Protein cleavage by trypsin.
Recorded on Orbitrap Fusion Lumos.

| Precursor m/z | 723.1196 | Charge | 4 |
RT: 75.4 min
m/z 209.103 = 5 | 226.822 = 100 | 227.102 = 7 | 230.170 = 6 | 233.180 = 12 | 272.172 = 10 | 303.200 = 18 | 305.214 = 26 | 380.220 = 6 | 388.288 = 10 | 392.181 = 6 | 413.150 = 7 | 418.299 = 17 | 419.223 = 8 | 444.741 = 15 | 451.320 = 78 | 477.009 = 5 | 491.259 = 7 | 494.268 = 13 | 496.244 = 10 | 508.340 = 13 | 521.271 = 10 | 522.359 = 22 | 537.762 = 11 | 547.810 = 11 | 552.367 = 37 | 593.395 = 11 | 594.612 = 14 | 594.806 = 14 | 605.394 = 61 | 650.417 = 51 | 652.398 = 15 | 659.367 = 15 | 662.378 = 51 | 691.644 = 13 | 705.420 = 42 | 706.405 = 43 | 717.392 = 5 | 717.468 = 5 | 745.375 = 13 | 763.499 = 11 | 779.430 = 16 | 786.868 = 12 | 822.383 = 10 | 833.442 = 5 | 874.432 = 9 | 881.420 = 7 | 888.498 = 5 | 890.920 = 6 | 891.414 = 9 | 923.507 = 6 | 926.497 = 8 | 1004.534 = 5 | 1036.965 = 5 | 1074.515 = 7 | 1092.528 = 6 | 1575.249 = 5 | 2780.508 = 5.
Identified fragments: y1 at 451.320, y2 at 508.340, y3 at 605.394, y3^2 at 303.200, b10^2 at 786.868, b11^2 at 822.383, b12^2 at 890.920, b14^2 at 1036.965, b14^3 at 691.644, b2-H2O at 491.259, b4-CH4SO at 659.367, int YEV at 392.181, whole tag at 305.214, b12^2 M+1 at 891.414
ID: (tmtpro)-M(ox)GVDPWHNWEAHYEVLPGK(tmtpro)
Match probability: 90%
Mods: a TMTpro tag on the N-terminus, oxidation on M1 and a TMTpro tag on K19; Precursor mass error: -2.5 ppm; Explained intensity: 29%; Bonds covered: 7 of 18; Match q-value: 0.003